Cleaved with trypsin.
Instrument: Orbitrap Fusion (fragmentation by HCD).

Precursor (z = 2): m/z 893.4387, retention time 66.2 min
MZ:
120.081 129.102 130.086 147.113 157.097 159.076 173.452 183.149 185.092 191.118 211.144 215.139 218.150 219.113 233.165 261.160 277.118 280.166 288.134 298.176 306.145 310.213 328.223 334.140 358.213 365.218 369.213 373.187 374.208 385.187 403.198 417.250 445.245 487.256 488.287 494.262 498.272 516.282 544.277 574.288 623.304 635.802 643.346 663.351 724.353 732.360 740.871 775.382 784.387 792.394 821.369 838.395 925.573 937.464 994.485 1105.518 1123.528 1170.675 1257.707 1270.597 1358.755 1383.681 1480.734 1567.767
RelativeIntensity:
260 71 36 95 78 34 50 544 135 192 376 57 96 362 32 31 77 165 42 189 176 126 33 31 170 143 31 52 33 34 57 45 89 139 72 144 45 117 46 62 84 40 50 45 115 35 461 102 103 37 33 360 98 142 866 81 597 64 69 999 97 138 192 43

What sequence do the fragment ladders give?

For the precursor at m/z 893.4387 in charge state 2+, the neutral mass is 1784.863 Da.

y ions, from the C-terminus, starting at water plus a proton (19.018):
y1 147.113: +128.095 = K
y2 218.150: +71.037 = A
y3 365.218: +147.068 = F
y4 494.262: +129.044 = E
y5 623.304: +129.042 = E
y6 724.353: +101.049 = T
y7 838.395: +114.042 = N
y8 937.464: +99.069 = V
y9 994.485: +57.021 = G
y10 1123.528: +129.043 = E
y11 1270.597: +147.069 = F
y12 1383.681: +113.084 = L/I
y13 1480.734: +97.053 = P
y14 1567.767: +87.033 = S
MH+ minus the last y ion: 218.10 = a mass that would fit A + F

We read the b series from the N-terminus, starting from a proton (1.007):
b2 219.113: +218.106 = a mass that would fit A + F
b3 306.145: +87.032 = S
b4 403.198: +97.053 = P
b5 516.282: +113.084 = L/I
b6 663.351: +147.069 = F
b7 792.394: +129.043 = E

Sequence with mass gaps: (218.106 Da)SPLFEGVNTEEFAK. Any L could be I.

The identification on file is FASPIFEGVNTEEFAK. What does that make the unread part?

The gap of 218.106 is FA, calculated 218.106.
The peptide's calculated mass is 1784.862 Da.

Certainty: 0.99
Explained peaks: {"120.08": "Imm-F", "129.10": "y1-H2O", "130.09": "y1-NH3", "147.11": "y1", "157.10": "internal GV", "159.08": "internal AS", "183.15": "internal PI-CO", "185.09": "internal SP", "191.12": "a2", "211.14": "internal PI", "218.15": "y2", "219.11": "b2", "233.17": "internal IF-CO", "261.16": "internal IF", "277.12": "internal FE", "280.17": "internal SPI-H2O", "288.13": "b3-H2O", "298.18": "internal SPI", "306.15": "b3", "334.14": "internal FEG", "358.21": "internal PIF", "365.22": "y3", "369.21": "internal ASPI", "385.19": "b4-H2O", "403.20": "b4", "445.25": "internal SPIF", "487.26": "internal PIFE", "488.29": "a5", "494.26": "y4", "498.27": "b5-H2O", "516.28": "b5", "544.28": "internal PIFEG", "623.30": "y5", "635.80": "y11 2+", "643.35": "internal PIFEGV", "663.35": "b6", "724.35": "y6", "732.36": "y13-NH3 2+", "740.87": "y13 2+", "775.38": "y14-H2O 2+", "784.39": "y14 2+", "792.39": "b7", "821.37": "y7-NH3", "838.40": "y7", "937.46": "y8", "994.49": "y9", "1105.52": "y10-H2O", "1123.53": "y10", "1270.60": "y11", "1383.68": "y12", "1480.73": "y13", "1567.77": "y14"}
Looks chimeric with: LTIVTSGSTPVLEQIVK/2 at m/z 893.02, with b2 215.14, b3 328.22, y8 925.57, y11 1170.68, y12 1257.71, y13 1358.76